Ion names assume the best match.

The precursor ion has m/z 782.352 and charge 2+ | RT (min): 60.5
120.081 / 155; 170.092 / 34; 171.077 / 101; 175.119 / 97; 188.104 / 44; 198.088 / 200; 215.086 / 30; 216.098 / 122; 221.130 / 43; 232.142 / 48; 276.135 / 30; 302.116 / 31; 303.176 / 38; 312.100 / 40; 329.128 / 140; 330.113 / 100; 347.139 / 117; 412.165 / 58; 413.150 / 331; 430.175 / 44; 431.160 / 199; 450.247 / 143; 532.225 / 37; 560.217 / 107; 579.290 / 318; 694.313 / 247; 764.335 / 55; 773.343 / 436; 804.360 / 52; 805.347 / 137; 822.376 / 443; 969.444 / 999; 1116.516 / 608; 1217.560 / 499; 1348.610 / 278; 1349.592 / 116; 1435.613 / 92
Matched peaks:
| m/z | ion |
|---|---|
| 120.081 | imm. F |
| 175.119 | y1 |
| 188.104 | a2 |
| 198.088 | b2-H2O |
| 216.098 | b2 |
| 232.142 | y2 |
| 276.135 | internal-FQ |
| 303.176 | y3 |
| 329.128 | b3-H2O |
| 330.113 | b3-NH3 |
| 347.139 | b3 |
| 430.175 | b4-H2O |
| 431.160 | b4-NH3 |
| 450.247 | y4 |
| 579.290 | y5 |
| 694.313 | y6 |
| 773.343 | precursor-H2O(2+) |
| 804.360 | y7-H2O |
| 805.347 | y7-NH3 |
| 822.376 | y7 |
| 969.444 | y8 |
| 1116.516 | y9 |
| 1217.560 | y10 |
| 1348.610 | y11 |
Peptide: QSMTFFQDEFAGR
Match confidence: 99%
Next best: none found
PTMs: none
Chemical formula: C69H98N18O22S
Calculated mass: 1562.6824 Da
Bonds covered: 11 of 12
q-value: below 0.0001
Neutral mass: 1562.689 Da
Order not fixed by the main ion series: Q1-S2

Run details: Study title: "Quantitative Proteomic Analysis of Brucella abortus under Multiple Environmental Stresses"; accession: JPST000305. The origin of the sample is Brucella abortus. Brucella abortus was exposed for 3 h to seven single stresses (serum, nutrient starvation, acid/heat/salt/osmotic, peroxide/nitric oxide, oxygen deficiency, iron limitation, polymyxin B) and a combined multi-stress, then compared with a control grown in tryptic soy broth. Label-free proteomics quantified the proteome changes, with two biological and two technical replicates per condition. Recorded for this sample: strain: 104-M; material: cells. Enzyme: trypsin. The experiment used Q Exactive as its mass spectrometer.